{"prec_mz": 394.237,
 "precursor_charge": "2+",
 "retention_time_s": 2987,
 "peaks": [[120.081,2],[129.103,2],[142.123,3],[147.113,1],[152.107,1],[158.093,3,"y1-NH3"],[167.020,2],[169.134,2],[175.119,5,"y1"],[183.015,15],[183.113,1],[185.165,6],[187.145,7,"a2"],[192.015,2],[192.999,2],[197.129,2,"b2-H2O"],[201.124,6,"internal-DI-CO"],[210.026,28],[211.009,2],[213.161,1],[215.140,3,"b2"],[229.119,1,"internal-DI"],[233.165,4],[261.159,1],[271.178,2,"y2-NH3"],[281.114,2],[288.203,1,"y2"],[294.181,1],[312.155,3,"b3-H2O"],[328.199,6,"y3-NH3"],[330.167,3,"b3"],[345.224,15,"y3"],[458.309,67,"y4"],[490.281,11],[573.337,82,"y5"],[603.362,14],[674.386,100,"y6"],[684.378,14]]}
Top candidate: LTDIGIR
Confidence: high, 99%
Other contenders: nothing close
Molecular formula: C34H62N10O11; Calculated mass: 786.4600 Da; Explained intensity: 72%; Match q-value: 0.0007; Source protein: Long-chain specific acyl-CoA dehydrogenase, mitochondrial (ACADL, P28330); Protein positions: 44-50

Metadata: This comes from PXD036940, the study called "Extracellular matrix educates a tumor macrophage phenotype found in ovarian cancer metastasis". The sample originates from Homo sapiens. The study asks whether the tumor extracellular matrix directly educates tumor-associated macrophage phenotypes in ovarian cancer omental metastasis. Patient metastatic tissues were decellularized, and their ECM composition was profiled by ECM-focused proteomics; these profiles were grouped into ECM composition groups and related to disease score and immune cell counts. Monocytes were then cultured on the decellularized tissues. Sample conditions: clinical group: ovarian cancer metastasis; extract: ECM enrichment, urea solubilization, trypsin digest. Proteins were subjected to digestion with trypsin. Tandem mass spectra were obtained on Q Exactive.